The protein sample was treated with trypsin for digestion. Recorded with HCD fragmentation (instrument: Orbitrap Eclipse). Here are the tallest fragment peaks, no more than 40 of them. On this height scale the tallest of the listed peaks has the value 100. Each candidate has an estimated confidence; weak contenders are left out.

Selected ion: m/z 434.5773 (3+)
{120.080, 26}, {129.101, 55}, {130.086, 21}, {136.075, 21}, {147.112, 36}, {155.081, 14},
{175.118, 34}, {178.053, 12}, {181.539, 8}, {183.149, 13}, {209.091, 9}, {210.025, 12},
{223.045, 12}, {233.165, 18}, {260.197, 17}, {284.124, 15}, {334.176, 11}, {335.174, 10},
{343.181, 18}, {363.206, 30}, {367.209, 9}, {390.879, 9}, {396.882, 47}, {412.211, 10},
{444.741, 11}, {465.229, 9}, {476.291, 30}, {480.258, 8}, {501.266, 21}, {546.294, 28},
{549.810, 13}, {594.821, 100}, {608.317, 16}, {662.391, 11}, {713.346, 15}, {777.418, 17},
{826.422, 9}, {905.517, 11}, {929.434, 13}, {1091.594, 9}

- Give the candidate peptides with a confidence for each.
  IPGEKDSVICLK
Certainty: almost certain

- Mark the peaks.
  y(1)	147.112
y(2)	260.197
y(3)	363.206
y(4)	476.291
y(6)	662.391
y(7)	777.418
y(8)	905.517
y(10)	1091.594
y(10)^2+	546.294
y(11)^2+	594.821
y(11)^3+	396.882
b(8)	826.422
y(1)-18	129.101
y(1)-17	130.086
y(8)-17^2+	444.741
a(2)	183.149
internal PG	155.081
internal PGE	284.124